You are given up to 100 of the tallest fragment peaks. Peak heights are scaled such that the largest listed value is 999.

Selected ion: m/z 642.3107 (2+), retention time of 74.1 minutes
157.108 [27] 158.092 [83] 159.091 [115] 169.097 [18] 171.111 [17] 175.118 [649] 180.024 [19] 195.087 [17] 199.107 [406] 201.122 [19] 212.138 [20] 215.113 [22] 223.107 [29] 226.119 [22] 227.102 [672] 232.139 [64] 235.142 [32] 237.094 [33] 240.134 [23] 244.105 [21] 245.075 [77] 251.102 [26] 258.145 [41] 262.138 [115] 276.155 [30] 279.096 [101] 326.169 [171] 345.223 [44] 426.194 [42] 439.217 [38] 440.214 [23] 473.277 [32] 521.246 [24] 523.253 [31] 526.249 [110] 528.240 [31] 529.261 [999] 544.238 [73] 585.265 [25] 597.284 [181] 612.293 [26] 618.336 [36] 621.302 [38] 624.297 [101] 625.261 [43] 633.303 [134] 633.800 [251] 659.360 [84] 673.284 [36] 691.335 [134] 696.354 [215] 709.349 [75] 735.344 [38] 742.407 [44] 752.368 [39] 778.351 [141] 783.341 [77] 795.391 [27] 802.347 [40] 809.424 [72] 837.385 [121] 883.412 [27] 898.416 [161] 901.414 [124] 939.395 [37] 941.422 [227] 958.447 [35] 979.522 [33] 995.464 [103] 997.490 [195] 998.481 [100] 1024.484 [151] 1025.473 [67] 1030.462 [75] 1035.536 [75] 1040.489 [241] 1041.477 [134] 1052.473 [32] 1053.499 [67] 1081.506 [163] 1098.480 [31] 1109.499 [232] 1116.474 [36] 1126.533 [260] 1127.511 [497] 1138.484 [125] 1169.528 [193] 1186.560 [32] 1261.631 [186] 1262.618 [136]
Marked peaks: none made
Top candidate: unidentified

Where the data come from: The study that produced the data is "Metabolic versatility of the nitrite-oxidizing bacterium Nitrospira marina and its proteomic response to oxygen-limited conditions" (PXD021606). The sample originates from Nitrospira marina Nb-295. Recorded for this sample: strain: Nb-295; material: cells. Digested with trypsin. The experiment used Q Exactive as its mass spectrometer.